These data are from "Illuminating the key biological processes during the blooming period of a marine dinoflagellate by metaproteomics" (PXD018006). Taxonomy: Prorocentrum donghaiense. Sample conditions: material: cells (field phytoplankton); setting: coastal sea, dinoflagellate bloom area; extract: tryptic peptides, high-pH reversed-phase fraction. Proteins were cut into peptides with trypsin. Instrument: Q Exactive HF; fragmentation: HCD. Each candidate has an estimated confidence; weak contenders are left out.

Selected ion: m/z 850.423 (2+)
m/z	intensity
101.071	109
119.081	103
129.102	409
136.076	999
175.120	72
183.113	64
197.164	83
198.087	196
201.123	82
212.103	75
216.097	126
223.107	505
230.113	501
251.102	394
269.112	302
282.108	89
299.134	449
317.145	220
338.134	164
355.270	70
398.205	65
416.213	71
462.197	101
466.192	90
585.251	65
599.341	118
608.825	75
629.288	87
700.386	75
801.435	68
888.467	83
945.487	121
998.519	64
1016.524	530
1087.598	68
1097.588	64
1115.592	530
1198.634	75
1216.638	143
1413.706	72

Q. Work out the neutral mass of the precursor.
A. From (m/z − 1.00728) × 2 we get 1698.831 Da.

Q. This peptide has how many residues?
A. 16 amino acid residues.

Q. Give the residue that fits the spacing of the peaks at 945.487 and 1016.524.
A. Difference 71.037, in line with alanine (A) (residue mass 71.037).

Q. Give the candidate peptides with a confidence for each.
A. KILEDTTSGAVTQSYS, confident

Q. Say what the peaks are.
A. [(269.112, "y2"), (585.251, "y5"), (355.270, "b3"), (599.341, "b5"), (700.386, "b6"), (801.435, "b7"), (888.467, "b8"), (945.487, "b9"), (1016.524, "b10"), (1115.592, "b11"), (1216.638, "b12"), (608.825, "b12++"), (251.102, "y2-H2O"), (338.134, "y3-H2O"), (466.192, "y4-H2O"), (998.519, "b10-H2O"), (1097.588, "b11-H2O"), (1198.634, "b12-H2O"), (1087.598, "a11"), (183.113, "int(VT-H2O)"), (198.087, "int(QS-H2O)"), (201.123, "int(VT)"), (212.103, "int(TQ-H2O)"), (216.097, "int(QS)"), (230.113, "int(TQ)"), (299.134, "int(TQS-H2O)"), (317.145, "int(TQS)"), (416.213, "int(VTQS)"), (101.071, "Q immonium"), (136.076, "Y immonium")]

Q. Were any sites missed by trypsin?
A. After K1; 1 in total.

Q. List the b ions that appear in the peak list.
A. b3, b5, b6, b7, b8, b9, b10, b11 and b12.

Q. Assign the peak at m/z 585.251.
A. Ion: y5. m/z: 585.251. Corresponds to the last 5 residues (TQSYS), charge 1+.